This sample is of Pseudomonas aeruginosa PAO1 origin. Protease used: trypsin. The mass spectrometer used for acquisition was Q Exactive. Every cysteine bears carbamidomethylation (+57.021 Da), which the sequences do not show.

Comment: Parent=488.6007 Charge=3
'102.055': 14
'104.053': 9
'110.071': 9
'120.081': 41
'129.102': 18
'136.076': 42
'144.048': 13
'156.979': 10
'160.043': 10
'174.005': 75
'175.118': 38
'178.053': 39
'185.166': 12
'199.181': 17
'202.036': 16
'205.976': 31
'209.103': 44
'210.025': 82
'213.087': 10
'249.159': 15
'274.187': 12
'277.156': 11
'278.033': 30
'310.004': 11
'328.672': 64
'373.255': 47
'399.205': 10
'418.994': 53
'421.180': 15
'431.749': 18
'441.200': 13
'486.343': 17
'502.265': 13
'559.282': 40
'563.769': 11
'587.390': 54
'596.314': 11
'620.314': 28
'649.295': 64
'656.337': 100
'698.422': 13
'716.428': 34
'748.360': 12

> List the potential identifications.
* HAPDLDVETLVVR, 0.99

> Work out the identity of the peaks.
| m/z | ion |
|---|---|
| 102.055 | imm. E |
| 110.071 | imm. H |
| 175.118 | y1 |
| 209.103 | b2 |
| 274.187 | y2 |
| 373.255 | y3 |
| 421.180 | b4 |
| 441.200 | int PDLD |
| 486.343 | y4 |
| 587.390 | y5 |
| 649.295 | b6 |
| 698.422 | y6-H2O |
| 716.428 | y6 |
| 748.360 | b7 |